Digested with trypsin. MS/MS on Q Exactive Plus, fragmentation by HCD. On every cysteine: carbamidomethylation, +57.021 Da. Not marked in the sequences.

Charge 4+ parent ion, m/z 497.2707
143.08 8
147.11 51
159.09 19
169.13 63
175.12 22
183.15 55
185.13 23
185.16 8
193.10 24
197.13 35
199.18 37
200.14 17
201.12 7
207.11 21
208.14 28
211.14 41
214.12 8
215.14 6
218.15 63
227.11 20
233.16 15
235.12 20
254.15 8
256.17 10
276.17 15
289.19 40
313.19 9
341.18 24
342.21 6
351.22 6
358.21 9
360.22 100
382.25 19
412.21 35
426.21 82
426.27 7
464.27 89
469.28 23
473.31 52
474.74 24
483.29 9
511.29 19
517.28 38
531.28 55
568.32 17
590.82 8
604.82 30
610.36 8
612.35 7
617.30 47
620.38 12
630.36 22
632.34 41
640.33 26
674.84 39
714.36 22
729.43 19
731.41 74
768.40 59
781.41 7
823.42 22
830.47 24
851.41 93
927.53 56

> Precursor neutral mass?
In daltons, 1985.054, from (m/z − 1.00728) × 4.

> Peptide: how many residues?
18 residues in total.

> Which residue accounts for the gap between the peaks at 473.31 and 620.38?
They sit 147.07 apart, and that matches phenylalanine (F) (residue mass 147.07).

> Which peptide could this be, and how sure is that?
SRPFEPHPLFASFIAAAK [confident, 99%]

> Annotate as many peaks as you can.
- 360.22: y4
- 851.41: b7
- 426.21: b7++
- 218.15: y2
- 531.28: b9++
- 183.15: internal PL-CO
- 473.31: y5
- 147.11: y1
- 617.30: b5
- 211.14: internal PL
- 289.19: y3
- 674.84: b12-H2O++
- 604.82: b10++
- 640.33: b11++
- 474.74: b8++
- 185.13: internal IA
- 823.42: a7
- 714.36: b6
- 235.12: internal PH
- 227.11: b2-NH3
- 511.29: y10-NH3++
- 568.32: y11++
- 200.14: y2-H2O
- 620.38: y6
- 256.17: internal IAA
- 358.21: internal PLF
- 143.08: internal AA
- 214.12: internal AAA
- 201.12: y2-NH3
- 342.21: y4-H2O

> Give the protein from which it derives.
CTP synthase (pyrG, A0A9W6GRE6, Methylocystis echinoides), residues 519 to 536; number of other genes with the same peptide: 1.

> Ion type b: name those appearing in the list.
b5, b6, b7, b8, b9, b10 and b11.